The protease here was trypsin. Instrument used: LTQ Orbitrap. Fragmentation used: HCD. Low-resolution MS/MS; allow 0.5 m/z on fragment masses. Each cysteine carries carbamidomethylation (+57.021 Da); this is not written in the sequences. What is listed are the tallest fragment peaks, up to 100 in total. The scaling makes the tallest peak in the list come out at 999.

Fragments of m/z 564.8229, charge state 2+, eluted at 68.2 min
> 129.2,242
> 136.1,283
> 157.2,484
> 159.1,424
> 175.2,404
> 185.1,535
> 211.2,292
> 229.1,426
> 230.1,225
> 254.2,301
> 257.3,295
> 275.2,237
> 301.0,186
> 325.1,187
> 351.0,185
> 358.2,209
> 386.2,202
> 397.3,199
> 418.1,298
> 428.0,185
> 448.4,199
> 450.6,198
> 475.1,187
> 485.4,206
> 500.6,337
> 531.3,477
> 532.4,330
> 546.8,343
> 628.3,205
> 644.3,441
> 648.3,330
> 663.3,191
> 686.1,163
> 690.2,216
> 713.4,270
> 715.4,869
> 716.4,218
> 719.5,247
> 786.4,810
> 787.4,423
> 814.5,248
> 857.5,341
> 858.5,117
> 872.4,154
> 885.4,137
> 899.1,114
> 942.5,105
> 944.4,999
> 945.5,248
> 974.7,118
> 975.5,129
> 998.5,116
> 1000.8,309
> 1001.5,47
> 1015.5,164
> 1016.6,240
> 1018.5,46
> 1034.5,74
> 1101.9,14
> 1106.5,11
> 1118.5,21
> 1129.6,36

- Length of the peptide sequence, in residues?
  It contains 11 residues.

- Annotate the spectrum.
  a2+ (157.2) | y1+ (175.2) | b2+ (185.1) | b3-H2O+ (254.2) | b4-H2O+ (325.1) | y6++ (358.2) | y3+ (418.1) | b6+ (485.4) | y4+ (531.3) | y5+ (644.3) | y6+ (715.4) | y6+ 13C (716.4) | y7+ (786.4) | y7+ 13C (787.4) | y8+ (857.5) | y8+ 13C (858.5) | y9+ (944.4) | y9+ 13C (945.5) | y10-NH3+ (998.5) | y10+ (1015.5)

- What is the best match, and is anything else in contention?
  LASAAALLQDR, probability 99%

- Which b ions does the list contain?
  b2 and b6.

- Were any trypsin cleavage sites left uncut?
  Missed cleavages: none.